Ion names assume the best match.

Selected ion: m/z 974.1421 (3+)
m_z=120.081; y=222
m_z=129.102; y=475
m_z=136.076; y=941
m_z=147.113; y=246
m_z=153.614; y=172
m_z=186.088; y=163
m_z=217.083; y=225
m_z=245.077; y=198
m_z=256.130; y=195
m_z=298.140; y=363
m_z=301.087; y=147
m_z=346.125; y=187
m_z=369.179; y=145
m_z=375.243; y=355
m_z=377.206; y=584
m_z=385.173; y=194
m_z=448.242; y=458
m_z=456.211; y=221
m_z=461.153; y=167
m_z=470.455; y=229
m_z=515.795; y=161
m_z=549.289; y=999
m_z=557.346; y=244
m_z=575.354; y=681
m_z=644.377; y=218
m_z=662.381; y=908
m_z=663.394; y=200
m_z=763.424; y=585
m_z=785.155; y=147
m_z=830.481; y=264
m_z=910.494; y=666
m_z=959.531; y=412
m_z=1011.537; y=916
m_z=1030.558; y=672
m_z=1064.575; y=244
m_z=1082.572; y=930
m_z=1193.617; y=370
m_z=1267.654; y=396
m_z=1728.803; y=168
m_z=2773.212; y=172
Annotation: y1 +K 147.11, y3 +TE 377.21, y4 +A 448.24, y5 +T 549.29, y7 +TI 763.42, y8 +F 910.49, y9 +T 1011.54, y10 +A 1082.57, y12 +GQ 1267.65, b3 +KFV 375.24, b5 +TV 575.35, b6 +S 662.38, b8 +PA 830.48, b9 +E 959.53, b10 +A 1030.56, b11 +Y 1193.62, y1-H2O 129.10, y10-H2O 1064.58, b5-H2O 557.35, b6-H2O 644.38, GQ internal 186.09, TD internal 217.08, DE internal 245.08, SPA internal 256.13, PAE internal 298.14, TDE internal 346.13, PAEA internal 369.18, SPAE internal 385.17, TDED internal 461.15, immonium F 120.08, immonium Y 136.08
Match: KFVTVSPAEAYTDEDGQATFTITATEK
Conf.: firm
Modifications: none; Formula: C129H198N30O47; Calculated mass: 2919.4026 Da; Precursor mass error: +0.7 ppm; Explained intensity: 89%; Backbone bonds with an ion: 16 of 26; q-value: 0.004; Protein match: Big-1 domain-containing protein (BIY37_01210, A0A1V6M312); Organism: Candidatus Brocadia; Measured neutral mass: 2919.404 Da; Residues whose order the peaks leave open: K1-V3, T4-V5, P7-A8, T12-D15, G16-Q17, T21-I22, T25-E26

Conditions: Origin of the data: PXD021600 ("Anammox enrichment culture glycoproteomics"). The study covers Candidatus Kuenenia stuttgartensis and Candidatus Brocadia sapporoensis. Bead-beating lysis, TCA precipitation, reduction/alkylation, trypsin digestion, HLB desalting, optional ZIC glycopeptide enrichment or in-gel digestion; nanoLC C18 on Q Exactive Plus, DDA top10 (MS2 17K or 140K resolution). Experimental condition: material: enrichment culture biomass. The proteins underwent trypsin digestion. The experiment used HCD for fragmentation.